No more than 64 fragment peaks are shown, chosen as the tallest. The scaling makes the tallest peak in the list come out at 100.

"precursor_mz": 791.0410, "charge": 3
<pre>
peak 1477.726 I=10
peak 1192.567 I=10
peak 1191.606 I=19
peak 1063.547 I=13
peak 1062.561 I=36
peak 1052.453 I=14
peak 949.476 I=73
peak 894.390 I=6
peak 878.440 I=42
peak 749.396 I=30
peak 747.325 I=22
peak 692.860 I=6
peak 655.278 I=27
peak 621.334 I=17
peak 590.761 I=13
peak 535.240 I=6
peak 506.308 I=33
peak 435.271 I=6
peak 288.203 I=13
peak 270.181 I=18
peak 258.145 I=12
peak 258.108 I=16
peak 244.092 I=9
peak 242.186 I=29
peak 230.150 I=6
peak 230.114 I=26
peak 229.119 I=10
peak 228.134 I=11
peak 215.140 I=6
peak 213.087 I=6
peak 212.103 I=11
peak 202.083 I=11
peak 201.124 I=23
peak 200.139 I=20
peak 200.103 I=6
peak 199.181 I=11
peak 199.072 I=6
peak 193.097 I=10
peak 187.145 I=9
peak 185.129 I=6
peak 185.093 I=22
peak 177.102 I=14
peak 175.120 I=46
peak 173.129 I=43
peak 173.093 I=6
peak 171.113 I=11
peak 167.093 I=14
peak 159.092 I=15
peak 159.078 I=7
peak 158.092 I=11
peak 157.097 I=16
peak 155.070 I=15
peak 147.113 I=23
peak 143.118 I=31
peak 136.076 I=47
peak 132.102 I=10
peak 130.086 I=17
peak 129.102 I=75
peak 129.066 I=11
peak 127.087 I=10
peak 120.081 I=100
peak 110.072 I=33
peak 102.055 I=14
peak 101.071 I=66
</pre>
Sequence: [Carbamidomethyl]-ATGHGEHFSAQELAEQDAFLR
Conf.: 50%
Other possibilities: ATGHGEH[Carbamidomethyl]FSAQELAEQDAFLR (10%); ATGH[Carbamidomethyl]GEHFSAQELAEQDAFLR (10%); none of these (30%)
The peaks do not settle the modification site.
Precursor neutral mass: 2370.101 Da
Assigned peaks (first sequence): 175.120 [y1], 288.203 [y2], 435.271 [y3], 506.308 [y4], 621.334 [y5], 749.396 [y6], 878.440 [y7], 949.476 [y8], 1062.561 [y9], 1191.606 [y10], 1477.726 [y13], 129.066 [b1], 230.114 [b2], 747.325 [b7], 894.390 [b8], 1052.453 [b10], 590.761 [b11++], 655.278 [b12++], 158.092 [y1-NH3], 212.103 [b2-H2O], 101.071 [a1], 159.078 [internal TG], 185.129 [internal LA], 200.103 [internal AQ], 244.092 [internal QD], 258.108 [internal QE], 102.055 [imm. E], 110.072 [imm. H], 120.081 [imm. F]

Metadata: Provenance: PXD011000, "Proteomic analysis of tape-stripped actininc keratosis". Organism: Homo sapiens. The study evaluates tape stripping of the stratum corneum as a non-invasive way to profile the skin proteome in actinic keratosis. Tape strips from lesional and normal skin of five patients were analysed by label-free LC-MS/MS, each in two technical replicate injections. Conditions of this sample: material: skin stratum corneum (tape strip); clinical group: actinic keratosis lesion. Proteolysis: trypsin. Acquisition: HCD on Q Exactive.